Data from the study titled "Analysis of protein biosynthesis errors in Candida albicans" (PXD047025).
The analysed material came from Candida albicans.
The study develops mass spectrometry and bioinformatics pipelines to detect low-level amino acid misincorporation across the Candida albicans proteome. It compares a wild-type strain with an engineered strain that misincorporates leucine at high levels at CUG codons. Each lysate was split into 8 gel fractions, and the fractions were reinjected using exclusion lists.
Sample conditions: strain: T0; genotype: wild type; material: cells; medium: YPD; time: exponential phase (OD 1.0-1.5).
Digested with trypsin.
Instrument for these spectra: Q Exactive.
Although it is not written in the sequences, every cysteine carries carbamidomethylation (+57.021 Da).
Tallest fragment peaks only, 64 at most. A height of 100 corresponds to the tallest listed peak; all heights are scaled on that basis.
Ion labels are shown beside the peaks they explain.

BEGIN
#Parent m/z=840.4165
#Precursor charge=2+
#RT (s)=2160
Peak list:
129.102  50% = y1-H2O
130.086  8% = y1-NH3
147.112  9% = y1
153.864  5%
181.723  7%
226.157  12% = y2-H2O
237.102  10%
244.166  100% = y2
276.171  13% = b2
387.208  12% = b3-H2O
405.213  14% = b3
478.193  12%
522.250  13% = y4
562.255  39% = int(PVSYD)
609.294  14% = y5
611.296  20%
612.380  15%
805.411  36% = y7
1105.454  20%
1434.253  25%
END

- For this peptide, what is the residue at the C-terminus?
  Lysine, i.e. K.

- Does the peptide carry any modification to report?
  No modifications to list.

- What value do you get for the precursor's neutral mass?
  It comes to 1678.818 Da, via (m/z − 1.00728) × 2.

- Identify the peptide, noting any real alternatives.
  FKELNENPVSYDPK
Certainty: 99%

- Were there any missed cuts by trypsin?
  Yes, 1; the enzyme did not cut after K2.